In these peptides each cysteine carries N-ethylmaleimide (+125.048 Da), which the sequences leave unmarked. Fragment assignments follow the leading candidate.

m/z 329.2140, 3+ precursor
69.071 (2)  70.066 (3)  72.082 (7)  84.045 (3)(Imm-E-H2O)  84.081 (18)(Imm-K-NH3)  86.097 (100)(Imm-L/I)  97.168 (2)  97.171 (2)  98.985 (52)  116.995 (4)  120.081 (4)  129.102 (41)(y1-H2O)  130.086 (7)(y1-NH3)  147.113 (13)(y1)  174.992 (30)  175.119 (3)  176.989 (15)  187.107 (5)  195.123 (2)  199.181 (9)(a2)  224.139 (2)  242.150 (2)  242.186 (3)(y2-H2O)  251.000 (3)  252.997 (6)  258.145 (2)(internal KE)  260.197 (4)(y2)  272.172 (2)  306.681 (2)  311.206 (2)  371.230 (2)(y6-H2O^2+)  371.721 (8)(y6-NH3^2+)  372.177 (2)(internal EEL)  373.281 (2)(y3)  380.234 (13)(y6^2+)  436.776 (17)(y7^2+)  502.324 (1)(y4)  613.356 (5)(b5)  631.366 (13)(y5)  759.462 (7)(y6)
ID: LIKEELLK - 99%
Formula: C46H84N10O13
Precursor error: -1.8 ppm
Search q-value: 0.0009
Observed mass: 984.620 Da
Order not fixed by the main ion series: none

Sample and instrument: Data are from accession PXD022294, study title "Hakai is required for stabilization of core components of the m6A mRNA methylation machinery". The sample originates from Drosophila melanogaster. Experimental condition: strain: S2R+; material: cells; genotype: control knockdown (lacZ dsRNA). Digestion was done with trypsin. Measured on Q Exactive Plus (HCD).